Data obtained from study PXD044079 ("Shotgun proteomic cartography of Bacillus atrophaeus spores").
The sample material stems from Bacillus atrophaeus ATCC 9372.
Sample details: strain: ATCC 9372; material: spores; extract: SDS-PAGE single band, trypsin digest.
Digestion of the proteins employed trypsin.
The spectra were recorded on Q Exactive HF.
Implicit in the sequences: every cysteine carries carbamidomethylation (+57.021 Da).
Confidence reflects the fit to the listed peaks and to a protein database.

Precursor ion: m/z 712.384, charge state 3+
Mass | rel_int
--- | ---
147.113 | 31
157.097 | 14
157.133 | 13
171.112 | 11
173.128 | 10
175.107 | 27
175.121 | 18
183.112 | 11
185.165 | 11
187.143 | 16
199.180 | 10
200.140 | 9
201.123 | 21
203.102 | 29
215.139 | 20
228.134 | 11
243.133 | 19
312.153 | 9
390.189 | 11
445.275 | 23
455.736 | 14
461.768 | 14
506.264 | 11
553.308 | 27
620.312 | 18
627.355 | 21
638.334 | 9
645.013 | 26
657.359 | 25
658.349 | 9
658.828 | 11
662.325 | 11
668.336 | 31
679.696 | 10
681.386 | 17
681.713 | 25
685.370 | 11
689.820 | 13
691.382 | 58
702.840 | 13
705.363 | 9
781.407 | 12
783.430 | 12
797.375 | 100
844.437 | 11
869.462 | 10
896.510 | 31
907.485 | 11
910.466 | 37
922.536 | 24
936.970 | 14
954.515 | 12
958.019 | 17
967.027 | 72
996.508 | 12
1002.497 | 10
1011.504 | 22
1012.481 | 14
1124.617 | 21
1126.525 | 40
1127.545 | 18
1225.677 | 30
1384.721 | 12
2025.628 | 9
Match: TTPVRDILLDTIEDSYKR (confidence 99%)
PTMs: none
Elemental formula: C93H155N25O32
Calculated monoisotopic mass: 2134.1270 Da
Intensity explained: 52%
Cleavages seen: 10 of 17
From protein: RNA helicase (BATR1942_21115, A0ABM5M4F1)
Position in protein: 262-279
Protein's organism: Bacillus atrophaeus
Neutral mass: 2134.130 Da
Order not shown by the fragments: P3-I7, S15-K17
Ions assigned: {"y(1)": 175.121, "y(4)": 553.308, "y(5)": 668.336, "y(6)": 797.375, "y(7)": 910.466, "y(7)(2+)": 455.736, "y(8)": 1011.504, "y(8)(2+)": 506.264, "y(9)": 1126.525, "y(10)(2+)": 620.312, "y(16)(2+)": 967.027, "y(16)(3+)": 645.013, "b(2)": 203.102, "b(7)": 783.430, "b(8)": 896.510, "b(10)": 1124.617, "b(11)": 1225.677, "y(6)-18(2+)": 390.189, "y(16)-18(2+)": 958.019, "a(2)": 175.107, "TI-28 internal": 187.143, "TI internal": 215.139, "IE internal": 243.133}